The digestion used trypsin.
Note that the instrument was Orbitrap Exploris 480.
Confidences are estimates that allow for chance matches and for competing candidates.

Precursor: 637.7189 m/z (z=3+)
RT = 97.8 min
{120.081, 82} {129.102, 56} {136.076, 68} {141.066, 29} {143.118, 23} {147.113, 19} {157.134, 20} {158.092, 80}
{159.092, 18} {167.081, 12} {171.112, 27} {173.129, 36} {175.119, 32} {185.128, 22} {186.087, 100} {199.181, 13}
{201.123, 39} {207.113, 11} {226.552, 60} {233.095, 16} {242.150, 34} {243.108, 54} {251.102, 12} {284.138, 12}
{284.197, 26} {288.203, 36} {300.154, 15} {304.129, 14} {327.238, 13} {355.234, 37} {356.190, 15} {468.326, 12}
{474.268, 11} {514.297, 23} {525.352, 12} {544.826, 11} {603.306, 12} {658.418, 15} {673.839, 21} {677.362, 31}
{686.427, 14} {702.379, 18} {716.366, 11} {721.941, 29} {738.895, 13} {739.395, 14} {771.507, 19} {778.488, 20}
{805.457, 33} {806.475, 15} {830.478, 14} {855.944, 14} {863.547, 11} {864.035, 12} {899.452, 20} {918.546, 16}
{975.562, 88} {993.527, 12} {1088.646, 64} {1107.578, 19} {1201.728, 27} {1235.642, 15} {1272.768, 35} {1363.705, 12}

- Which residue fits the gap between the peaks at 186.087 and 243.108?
  The gap is 57.021, which matches glycine (G), residue mass 57.021.

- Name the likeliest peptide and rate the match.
  * NAGLLAVAILGIKYPELR: 0.99

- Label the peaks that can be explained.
  y1	175.119
y2	288.203
y4	514.297
y5	677.362
y6	805.457
y7	918.546
y8	975.562
y9	1088.646
y9^2	544.826
y10	1201.728
y11	1272.768
y12^2	686.427
y13^2	721.941
y14^2	778.488
b2	186.087
b3	243.108
b4	356.190
b9-NH3	806.475
a2	158.092
int. GL-CO	143.118
int. LA-CO	157.134
int. GL	171.112
int. LA	185.128
int. AGL	242.150
int. GLL	284.197
int. AGLL	355.234
imm. Y	136.076
Looks chimeric with: ISSFIQQNYKVEGELR (3+), giving b2 201.123, y4 474.268, y5 603.306, y6 702.379, y7 830.478, y9 1107.578, y10 1235.642, y11 1363.705